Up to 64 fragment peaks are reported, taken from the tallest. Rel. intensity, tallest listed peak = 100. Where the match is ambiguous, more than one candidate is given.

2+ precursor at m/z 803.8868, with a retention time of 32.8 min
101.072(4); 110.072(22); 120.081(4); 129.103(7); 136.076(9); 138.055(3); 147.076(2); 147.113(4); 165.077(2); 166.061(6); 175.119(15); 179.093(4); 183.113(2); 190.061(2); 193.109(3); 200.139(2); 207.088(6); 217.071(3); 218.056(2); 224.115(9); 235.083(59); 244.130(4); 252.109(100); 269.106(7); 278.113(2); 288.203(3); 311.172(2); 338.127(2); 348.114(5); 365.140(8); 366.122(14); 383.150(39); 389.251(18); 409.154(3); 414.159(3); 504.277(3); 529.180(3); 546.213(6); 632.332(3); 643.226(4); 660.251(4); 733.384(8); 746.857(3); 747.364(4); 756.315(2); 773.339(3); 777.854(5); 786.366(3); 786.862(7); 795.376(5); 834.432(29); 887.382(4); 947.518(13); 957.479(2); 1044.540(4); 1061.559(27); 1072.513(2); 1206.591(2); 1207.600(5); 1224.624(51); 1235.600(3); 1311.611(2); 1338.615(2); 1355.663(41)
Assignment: NHMYNITTQDTIR
P(correct): 0.99
Modified residues: none | Formula: C67H107N21O23S | Error: +1.3 ppm | Matched intensity: 83% | Backbone bonds with an ion: 12 of 12 | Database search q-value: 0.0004 | Precursor neutral mass: 1605.759 Da
Ions assigned:
101.072(4) "Imm-Q"; 110.072(22) "Imm-H"; 120.081(4) "unknown"; 129.103(7) "unknown"; 136.076(9) "Imm-Y"; 138.055(3) "unknown"; 147.076(2) "unknown"; 147.113(4) "unknown"; 165.077(2) "unknown"; 166.061(6) "unknown"; 175.119(15) "y1"; 179.093(4) "unknown"; 183.113(2) "unknown"; 190.061(2) "unknown"; 193.109(3) "unknown"; 200.139(2) "unknown"; 207.088(6) "unknown"; 217.071(3) "unknown"; 218.056(2) "unknown"; 224.115(9) "a2"; 235.083(59) "b2-NH3"; 244.130(4) "unknown"; 252.109(100) "b2"; 269.106(7) "internal HM"; 278.113(2) "internal YN"; 288.203(3) "y2"; 311.172(2) "unknown"; 338.127(2) "unknown"; 348.114(5) "unknown"; 365.140(8) "b3-H2O"; 366.122(14) "b3-NH3"; 383.150(39) "b3"; 389.251(18) "y3"; 409.154(3) "internal MYN"; 414.159(3) "unknown"; 504.277(3) "y4"; 529.180(3) "unknown"; 546.213(6) "b4"; 632.332(3) "y5"; 643.226(4) "b5-NH3"; 660.251(4) "b5"; 733.384(8) "y6"; 746.857(3) "y12++"; 747.364(4) "y12++ isotope"; 756.315(2) "b6-NH3"; 773.339(3) "b6"; 777.854(5) "unknown"; 786.366(3) "unknown"; 786.862(7) "unknown"; 795.376(5) "prec-NH3++"; 834.432(29) "y7"; 887.382(4) "unknown"; 947.518(13) "y8"; 957.479(2) "unknown"; 1044.540(4) "y9-NH3"; 1061.559(27) "y9"; 1072.513(2) "unknown"; 1206.591(2) "unknown"; 1207.600(5) "y10-NH3"; 1224.624(51) "y10"; 1235.600(3) "unknown"; 1311.611(2) "unknown"; 1338.615(2) "unknown"; 1355.663(41) "y11"

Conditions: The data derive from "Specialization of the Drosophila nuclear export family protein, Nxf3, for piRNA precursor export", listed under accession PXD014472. The sample was sourced from Drosophila melanogaster. The sample: strain: w1118; material: ovary; genotype: wild type (control); time: 3-5 days old; treatment: Nxf3 immunoprecipitation; extract: anti-Nxf3 immunoprecipitate, on-bead trypsin digest. Peptides were generated by digestion with trypsin. Note that the data were acquired on Q Exactive HF with HCD fragmentation.